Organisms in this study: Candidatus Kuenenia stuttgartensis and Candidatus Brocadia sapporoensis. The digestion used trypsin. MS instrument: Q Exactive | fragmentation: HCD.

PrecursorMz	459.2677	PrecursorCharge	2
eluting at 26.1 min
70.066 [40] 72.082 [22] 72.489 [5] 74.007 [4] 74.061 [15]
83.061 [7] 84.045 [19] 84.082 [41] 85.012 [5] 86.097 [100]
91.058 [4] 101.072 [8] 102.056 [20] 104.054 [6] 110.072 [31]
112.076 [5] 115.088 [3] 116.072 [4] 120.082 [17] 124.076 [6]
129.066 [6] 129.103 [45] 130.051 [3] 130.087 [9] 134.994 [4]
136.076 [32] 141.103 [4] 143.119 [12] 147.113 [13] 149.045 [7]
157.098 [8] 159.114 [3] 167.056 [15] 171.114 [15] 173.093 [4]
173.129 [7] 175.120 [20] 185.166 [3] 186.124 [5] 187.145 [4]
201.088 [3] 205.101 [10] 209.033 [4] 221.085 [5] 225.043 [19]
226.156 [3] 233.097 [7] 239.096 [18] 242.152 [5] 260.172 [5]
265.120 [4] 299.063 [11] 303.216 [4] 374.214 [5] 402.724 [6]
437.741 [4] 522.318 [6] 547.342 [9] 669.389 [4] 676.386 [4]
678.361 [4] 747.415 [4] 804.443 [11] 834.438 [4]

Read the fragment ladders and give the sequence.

With a charge of 2+, the precursor at m/z 459.2677 amounts to 916.521 Da as a neutral molecule.

y ladder, read from the C-terminal end, beginning with water plus a proton (19.018):
y1 175.120: +156.102 = R
y2 303.216: +128.096 = K
y4 547.342: +244.126 = possibly F + P, or L/I + M
y5 676.386: +129.044 = E
y6 747.415: +71.029 = A
y7 804.443: +57.028 = G
How far from the last y ion to MH+? 113.09 = L/I

b series read N-terminus first; origin at a proton (1.007):
b2 171.114: +170.107 = possibly A + V, or G + L/I
b3 242.152: +71.038 = A

These steps get as far as LGAE[244.126]KR, leaving the gaps open. L is written for L/I.

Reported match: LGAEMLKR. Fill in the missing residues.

244.126 Da is ML, whose residues add up to 244.125.
Calculated mass 916.516 Da; observed 916.521 Da.

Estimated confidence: 0.99
Matched peaks:
84.045 imm(E-H2O)
84.082 imm(K-NH3)
86.097 imm(L/I)
102.056 imm(E)
104.054 imm(M)
143.119 a2
171.114 b2
175.120 y1
242.152 b3
303.216 y2
374.214 y6²⁺
402.724 y7²⁺
547.342 y4
676.386 y5
747.415 y6
804.443 y7